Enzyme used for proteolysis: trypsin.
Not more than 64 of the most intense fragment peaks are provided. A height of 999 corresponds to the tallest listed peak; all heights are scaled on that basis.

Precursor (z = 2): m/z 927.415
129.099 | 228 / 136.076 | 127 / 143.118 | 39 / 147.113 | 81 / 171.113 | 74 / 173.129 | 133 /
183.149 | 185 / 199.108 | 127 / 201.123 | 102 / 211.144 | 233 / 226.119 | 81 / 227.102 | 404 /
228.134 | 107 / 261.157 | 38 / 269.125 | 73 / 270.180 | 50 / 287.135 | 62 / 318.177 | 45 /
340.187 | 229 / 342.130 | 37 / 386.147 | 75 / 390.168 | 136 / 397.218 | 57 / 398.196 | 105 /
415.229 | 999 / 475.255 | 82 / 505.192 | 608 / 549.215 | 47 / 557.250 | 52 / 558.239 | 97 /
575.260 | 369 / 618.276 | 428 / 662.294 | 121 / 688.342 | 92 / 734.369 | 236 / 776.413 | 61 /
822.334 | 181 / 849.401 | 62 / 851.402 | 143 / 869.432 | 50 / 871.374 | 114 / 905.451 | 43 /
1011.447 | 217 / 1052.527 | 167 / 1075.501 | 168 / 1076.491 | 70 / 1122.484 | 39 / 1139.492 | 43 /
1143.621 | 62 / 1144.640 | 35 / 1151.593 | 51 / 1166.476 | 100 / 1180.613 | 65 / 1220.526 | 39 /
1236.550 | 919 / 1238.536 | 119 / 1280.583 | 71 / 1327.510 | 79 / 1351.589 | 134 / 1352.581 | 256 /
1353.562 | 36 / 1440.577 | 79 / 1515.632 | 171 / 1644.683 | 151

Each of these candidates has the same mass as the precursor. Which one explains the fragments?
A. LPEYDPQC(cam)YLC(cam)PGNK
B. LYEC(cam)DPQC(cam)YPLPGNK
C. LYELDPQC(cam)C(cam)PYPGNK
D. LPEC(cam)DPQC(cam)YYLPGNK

Final answer: A, LPEYDPQC(cam)YLC(cam)PGNK. Match counts for b and y ions: 16 for A, 4 for B, 5 for C and 7 for D.

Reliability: 0.99
Explained peaks:
147.11,y1
261.16,y2
318.18,y3
415.23,y4
575.26,y5
688.34,y6
851.40,y7
1011.45,y8
1139.49,y9
1236.55,y10
1351.59,y11
822.33,y13++
211.14,b2
340.19,b3
618.28,b5
1166.48,b9
397.22,y4-H2O
398.20,y4-NH3
558.24,y5-NH3
1122.48,y9-NH3
183.15,a2
199.11,PE-CO internal
226.12,PQ internal
227.10,PE internal
269.13,PGN internal
386.15,PQC(cam) internal
390.17,PEY internal
505.19,PEYD internal
549.22,PQC(cam)Y internal
662.29,PQC(cam)YL internal
136.08,imm(Y)